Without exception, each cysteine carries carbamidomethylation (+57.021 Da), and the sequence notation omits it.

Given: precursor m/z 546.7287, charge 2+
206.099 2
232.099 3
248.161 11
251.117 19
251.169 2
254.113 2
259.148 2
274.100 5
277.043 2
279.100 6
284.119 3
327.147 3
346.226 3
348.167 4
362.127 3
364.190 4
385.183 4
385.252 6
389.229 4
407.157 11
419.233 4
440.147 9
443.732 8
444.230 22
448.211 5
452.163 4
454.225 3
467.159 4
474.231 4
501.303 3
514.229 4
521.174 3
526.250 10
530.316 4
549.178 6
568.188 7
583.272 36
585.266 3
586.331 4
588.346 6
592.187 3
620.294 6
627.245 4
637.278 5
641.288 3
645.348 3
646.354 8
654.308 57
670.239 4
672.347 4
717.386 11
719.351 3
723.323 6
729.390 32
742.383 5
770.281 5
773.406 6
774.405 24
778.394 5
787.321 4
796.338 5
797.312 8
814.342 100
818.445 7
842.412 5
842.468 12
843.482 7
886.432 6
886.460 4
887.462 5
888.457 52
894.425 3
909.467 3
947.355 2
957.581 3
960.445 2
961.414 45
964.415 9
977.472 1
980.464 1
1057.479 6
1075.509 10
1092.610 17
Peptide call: MFCAGYDTK, probability 99%
Elemental formula: C47H69N11O15S2
Theoretical neutral mass: 1091.4416 Da
Bond coverage: 6 of 8
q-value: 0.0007
Protein's organism: Homo sapiens
Peptide ends: one end was not made by the enzyme
Order not fixed by the main ion series: Y6-D7, T8-K9
Peak assignments: y2 (248.161), int(AGYD) (407.157), int(CAGY) (452.163), y4 (526.250), y5 (583.272), y6-NH3 (637.278), y6 (654.308), y7-NH3 (797.312), y7 (814.342), y8 (961.414)

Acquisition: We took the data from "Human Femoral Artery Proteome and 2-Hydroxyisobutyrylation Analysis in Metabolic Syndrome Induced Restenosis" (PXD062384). The sample was taken from Homo sapiens. Digested with trypsin. These spectra were measured on timsTOF Pro. Fragment m/z values are singly charged equivalents where a charge could be assigned, and as recorded otherwise.